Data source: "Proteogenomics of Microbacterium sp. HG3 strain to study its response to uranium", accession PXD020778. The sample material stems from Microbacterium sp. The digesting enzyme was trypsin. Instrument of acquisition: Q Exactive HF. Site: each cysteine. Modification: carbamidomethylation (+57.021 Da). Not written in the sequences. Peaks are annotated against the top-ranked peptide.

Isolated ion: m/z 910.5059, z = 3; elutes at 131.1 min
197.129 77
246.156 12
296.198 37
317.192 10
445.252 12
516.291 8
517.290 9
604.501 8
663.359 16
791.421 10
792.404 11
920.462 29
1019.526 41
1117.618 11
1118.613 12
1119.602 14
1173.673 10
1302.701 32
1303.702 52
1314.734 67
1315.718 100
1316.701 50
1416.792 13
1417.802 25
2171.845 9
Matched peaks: 1314.734 = y12; 1303.702 = b13 isotope; 1019.526 = y9; 296.198 = PVV internal; 1302.701 = b13; 920.462 = y8; 663.359 = y6; 1118.613 = y10; 246.156 = y2; 445.252 = y4; 1117.618 = y21^2; 791.421 = y7; 1173.673 = b12; 317.192 = y3; 516.291 = y5
Likeliest peptide: ADLPVAHALTLAEIPVVVEQFAQAAR - very strong
Precursor error: +1.7 ppm
Intensity explained: 53%
Bonds covered: 13 of 25
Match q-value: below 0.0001
Measured neutral mass: 2728.496 Da